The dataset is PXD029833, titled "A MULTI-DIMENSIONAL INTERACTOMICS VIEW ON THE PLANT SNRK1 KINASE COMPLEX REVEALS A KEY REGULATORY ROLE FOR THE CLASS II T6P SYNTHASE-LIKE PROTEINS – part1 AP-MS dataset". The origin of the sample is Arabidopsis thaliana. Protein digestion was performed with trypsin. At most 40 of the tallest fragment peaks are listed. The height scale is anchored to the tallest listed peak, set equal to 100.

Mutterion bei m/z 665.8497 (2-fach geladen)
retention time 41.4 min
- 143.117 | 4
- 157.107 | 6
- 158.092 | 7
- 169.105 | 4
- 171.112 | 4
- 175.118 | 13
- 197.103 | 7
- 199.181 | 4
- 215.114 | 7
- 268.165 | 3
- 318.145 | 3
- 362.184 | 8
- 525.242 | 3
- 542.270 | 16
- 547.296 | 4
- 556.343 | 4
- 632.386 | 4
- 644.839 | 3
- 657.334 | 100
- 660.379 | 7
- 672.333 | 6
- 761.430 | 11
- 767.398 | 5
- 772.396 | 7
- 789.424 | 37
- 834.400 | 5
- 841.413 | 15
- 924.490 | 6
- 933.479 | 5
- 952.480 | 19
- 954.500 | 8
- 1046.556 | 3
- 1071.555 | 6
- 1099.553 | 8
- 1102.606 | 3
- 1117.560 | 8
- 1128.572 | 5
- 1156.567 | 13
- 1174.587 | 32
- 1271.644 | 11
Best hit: RGYIGLEYFGR 99%
Modified residues: none
Formula: C62H91N17O16
Bonds covered: 10 of 10
Precursor neutral mass: 1329.685 Da
Residues whose order the peaks leave open: none
Marked peaks:
657.334,precursor-NH3++
789.424,b7
1174.587,y10
952.480,b8
542.270,y4
841.413,y7
175.118,y1
1156.567,b10
761.430,a7
1117.560,y9
954.500,y8
1099.553,b9
362.184,y3-NH3
660.379,b6
158.092,y1-NH3
215.114,y2-NH3
772.396,b7-NH3
197.103,b2-NH3
1071.555,a9
157.107,y1-H2O
924.490,a8
1128.572,a10
171.112,int IG
547.296,b5
632.386,a6
143.117,int IG-CO
525.242,y4-NH3